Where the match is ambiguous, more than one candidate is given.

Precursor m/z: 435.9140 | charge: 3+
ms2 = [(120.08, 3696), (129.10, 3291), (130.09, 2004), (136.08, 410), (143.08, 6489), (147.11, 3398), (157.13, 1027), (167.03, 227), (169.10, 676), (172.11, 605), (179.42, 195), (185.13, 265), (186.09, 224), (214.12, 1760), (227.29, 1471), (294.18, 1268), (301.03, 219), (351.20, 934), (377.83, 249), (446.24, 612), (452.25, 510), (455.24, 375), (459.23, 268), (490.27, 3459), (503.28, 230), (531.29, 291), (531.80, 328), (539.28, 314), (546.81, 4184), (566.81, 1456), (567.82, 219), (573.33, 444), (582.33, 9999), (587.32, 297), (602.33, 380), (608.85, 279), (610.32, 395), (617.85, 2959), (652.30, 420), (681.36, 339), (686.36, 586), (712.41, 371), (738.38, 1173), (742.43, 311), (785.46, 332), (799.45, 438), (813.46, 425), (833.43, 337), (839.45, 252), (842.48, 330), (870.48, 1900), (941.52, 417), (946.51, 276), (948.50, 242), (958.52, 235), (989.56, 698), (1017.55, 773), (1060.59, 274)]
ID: AAALGR[Dimethyl]GAASTGFK
Est. probability: 90%
Formula: C57H96N18O17
Error: +0.1 ppm
Intensity explained: 74%
Backbone bonds with an ion: 12 of 13
Ions assigned:
147.11 y1
294.18 y2
351.20 y3
452.25 y4
539.28 y5
610.32 y6
681.36 y7
738.38 y8
490.27 y10++
546.81 y11++
582.33 y12++
617.85 y13++
143.08 b2
214.12 b3
129.10 y1-H2O
130.09 y1-NH3
573.33 y12-H2O++
608.85 y13-H2O++
157.13 internal-AL-CO
185.13 internal-AL
120.08 imm. F

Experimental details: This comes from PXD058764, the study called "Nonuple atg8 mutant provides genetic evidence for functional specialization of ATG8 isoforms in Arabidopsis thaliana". The specimen is from Arabidopsis thaliana. Sample details: strain: Col-0; material: seedlings, 7-day-old; extract: streptavidin pull-down of biotinylated proteins, on-bead trypsin digest. Cleavage enzyme: trypsin. Data were collected with HCD fragmentation on Orbitrap Exploris 480.